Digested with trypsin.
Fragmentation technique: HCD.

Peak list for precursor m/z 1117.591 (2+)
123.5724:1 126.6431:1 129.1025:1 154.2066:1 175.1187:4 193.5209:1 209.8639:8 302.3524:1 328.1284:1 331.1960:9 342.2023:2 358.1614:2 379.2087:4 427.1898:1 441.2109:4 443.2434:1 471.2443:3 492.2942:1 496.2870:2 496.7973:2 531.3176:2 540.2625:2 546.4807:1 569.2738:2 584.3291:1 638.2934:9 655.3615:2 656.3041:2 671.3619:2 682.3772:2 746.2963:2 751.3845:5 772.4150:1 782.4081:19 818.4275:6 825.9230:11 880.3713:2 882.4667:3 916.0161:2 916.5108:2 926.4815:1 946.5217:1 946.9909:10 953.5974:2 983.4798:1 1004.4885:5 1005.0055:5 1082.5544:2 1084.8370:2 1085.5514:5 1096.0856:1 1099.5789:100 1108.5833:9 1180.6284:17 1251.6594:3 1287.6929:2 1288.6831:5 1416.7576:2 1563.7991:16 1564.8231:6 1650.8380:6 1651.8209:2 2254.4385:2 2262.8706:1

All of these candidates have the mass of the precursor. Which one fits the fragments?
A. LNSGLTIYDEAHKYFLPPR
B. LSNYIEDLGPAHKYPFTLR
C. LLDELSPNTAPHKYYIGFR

Option C, LLDELSPNTAPHKYYIGFR. Compare the matched b and y ions: 1 for A, 1 for B and 20 for C.

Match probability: 90%
What each peak is: [(175.1187, "y1"), (379.2087, "y3"), (492.2942, "y4"), (655.3615, "y5"), (818.4275, "y6"), (946.5217, "y7"), (1180.6284, "y9"), (1251.6594, "y10"), (1563.7991, "y13"), (782.4081, "y13 2+"), (1650.8380, "y14"), (825.9230, "y14 2+"), (946.9909, "y16 2+"), (1004.4885, "y17 2+"), (342.2023, "b3"), (471.2443, "b4"), (584.3291, "b5"), (671.3619, "b6"), (882.4667, "b8"), (1416.7576, "b13"), (1108.5833, "p-H2O 2+"), (358.1614, "int. LDE")]